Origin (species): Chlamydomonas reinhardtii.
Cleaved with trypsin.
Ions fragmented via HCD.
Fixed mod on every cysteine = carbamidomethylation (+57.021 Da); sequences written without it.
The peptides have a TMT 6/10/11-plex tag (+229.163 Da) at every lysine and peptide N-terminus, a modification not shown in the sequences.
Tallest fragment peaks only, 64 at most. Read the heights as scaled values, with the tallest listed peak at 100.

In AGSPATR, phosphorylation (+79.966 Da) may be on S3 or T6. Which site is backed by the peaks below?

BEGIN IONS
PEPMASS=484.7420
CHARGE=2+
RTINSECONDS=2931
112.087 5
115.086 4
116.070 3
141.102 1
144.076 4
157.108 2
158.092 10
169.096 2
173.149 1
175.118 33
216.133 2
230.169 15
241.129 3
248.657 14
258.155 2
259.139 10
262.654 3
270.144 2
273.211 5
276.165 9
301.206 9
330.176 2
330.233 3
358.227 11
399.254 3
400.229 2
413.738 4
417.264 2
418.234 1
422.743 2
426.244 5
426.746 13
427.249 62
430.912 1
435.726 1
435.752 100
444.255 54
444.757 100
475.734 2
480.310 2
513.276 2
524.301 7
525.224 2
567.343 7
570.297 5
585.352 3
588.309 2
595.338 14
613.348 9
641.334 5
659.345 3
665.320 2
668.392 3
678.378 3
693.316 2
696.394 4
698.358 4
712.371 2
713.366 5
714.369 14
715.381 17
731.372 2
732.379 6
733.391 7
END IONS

The site is S3, and the peptide is written AGS[+79.9663]PATR. Checked against y2 at 276.165, y4 at 444.255 and b3 at 525.224: S3 fits, no fit for T6.

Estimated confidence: 0.99
Fragment annotation: 175.118 -> y1 | 276.165 -> y2 | 444.255 -> y4 | 301.206 -> b1 | 358.227 -> b2 | 525.224 -> b3 | 693.316 -> b5 | 157.108 -> y1-H2O | 158.092 -> y1-NH3 | 258.155 -> y2-H2O | 259.139 -> y2-NH3 | 330.176 -> y3-NH3 | 426.244 -> y4-H2O | 513.276 -> y5-H3PO4 | 570.297 -> y6-H3PO4 | 427.249 -> b3-H3PO4 | 524.301 -> b4-H3PO4 | 595.338 -> b5-H3PO4 | 273.211 -> a1 | 330.233 -> a2 | 665.320 -> a5 | 435.752 -> precursor-H3PO4^2 | 475.734 -> precursor-H2O^2 | 141.102 -> internal-PA-CO | 169.096 -> internal-PA | 270.144 -> internal-PAT | 112.087 -> imm. R-NH3 | 230.169 -> whole tag